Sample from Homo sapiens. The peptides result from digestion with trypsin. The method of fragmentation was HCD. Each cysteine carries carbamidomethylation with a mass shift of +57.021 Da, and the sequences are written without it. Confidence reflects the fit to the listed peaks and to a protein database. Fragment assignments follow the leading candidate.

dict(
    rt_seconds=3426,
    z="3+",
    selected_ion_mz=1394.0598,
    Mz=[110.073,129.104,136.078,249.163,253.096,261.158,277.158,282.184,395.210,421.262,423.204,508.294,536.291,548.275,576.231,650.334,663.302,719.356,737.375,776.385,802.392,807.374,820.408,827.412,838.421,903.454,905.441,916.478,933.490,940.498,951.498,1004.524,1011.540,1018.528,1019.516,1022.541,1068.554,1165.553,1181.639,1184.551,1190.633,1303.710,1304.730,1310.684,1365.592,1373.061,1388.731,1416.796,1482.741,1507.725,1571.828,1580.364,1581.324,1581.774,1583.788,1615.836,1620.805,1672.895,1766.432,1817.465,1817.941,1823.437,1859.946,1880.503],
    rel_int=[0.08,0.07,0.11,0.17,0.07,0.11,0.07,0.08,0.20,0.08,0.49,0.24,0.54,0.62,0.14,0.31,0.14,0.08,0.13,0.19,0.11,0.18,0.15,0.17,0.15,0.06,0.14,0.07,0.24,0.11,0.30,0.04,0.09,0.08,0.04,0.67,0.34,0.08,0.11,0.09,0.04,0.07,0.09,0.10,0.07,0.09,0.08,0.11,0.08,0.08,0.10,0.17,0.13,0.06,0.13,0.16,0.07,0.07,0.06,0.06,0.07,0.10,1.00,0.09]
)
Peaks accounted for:
110.073  immonium H
129.104  y1-H2O
253.096  internal DH
261.158  y2
282.184  internal IAP
395.210  a4
423.204  b4
508.294  a5
536.291  b5
548.275  y5
650.334  b6
663.302  y6
719.356  b7-H2O
737.375  b7
776.385  y7
802.392  y14-NH3^2
820.408  b8-H2O
838.421  b8
905.441  y8
933.490  b9-H2O
951.498  b9
1004.524  b10-H2O
1018.528  y9
1022.541  b10
1165.553  y10
1190.633  b12
1303.710  b13
1416.796  b14
1507.725  y13
1620.805  y14
1859.946  y16-H2O
Sequences that fit: {"AVDHINSTIAPALISSGLSVVEQEKLDNLM[+15.9949]LELDGTENK": "high, 90%"}
Chemical formula: C179H299N47O65S
Theoretical neutral mass: 4179.1257 Da
Precursor error: +7.6 ppm